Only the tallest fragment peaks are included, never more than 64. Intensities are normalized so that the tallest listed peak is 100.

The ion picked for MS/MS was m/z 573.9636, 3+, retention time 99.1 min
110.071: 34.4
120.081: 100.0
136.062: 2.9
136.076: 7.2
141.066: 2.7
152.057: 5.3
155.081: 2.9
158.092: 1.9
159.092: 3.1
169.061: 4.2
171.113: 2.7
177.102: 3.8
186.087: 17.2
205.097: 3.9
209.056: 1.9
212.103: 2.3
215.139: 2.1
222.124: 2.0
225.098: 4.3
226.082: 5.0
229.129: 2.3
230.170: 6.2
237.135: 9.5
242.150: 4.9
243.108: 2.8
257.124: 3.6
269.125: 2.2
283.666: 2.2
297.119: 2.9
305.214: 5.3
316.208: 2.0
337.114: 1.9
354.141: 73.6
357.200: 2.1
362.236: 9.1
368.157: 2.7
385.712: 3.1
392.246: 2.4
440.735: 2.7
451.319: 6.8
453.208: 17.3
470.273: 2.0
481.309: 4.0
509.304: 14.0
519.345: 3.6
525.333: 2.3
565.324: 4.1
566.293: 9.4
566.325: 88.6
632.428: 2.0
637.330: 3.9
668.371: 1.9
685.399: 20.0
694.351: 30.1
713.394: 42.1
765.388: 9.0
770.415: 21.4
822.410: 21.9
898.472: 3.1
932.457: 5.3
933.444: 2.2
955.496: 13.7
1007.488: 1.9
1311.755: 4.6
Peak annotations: 354.141 y3 | 453.208 y4 | 566.293 y5 | 637.330 y6 | 694.351 y7 | 765.388 y8 | 822.410 y9 | 1007.488 y11 | 362.236 b1 | 509.304 b2 | 566.325 b3 | 713.394 b4 | 770.415 b5 | 898.472 b6 | 955.496 b7 | 932.457 y10-H2O | 933.444 y10-NH3 | 481.309 a2 | 685.399 a4 | 158.092 GQ-CO internal | 177.102 FG-CO internal | 186.087 GQ internal | 205.097 FG internal | 237.135 VH internal | 242.150 GAL internal | 243.108 GQG internal | 257.124 QGA internal | 110.071 H immonium | 120.081 F immonium | 305.214 cleaved tag
Suggested sequence: [+304.2071]-GFGFGQGAGALVHS[-18.0106]E
P(correct): 0.80
Other candidates: [+304.2071]-GFGFGQGAGALVHSE[-18.0106] (0.10)
Source protein: Cysteine and glycine-rich protein 1 (Csrp1, P47875)
Position in protein: 179-193
Protein's organism: Rattus norvegicus
Neutral mass: 1718.869 Da

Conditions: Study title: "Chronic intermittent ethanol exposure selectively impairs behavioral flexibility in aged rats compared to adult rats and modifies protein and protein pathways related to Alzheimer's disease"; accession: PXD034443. Species of origin: Rattus norvegicus. Recorded for this sample: material: hippocampus; time: young adult (8 weeks old at start); extract: phosphopeptide enrichment; tmt mix: ethanol gavage and water gavage rats; fraction: 10. The peptides come from proteins digested with trypsin. Spectrometer: Q Exactive HF.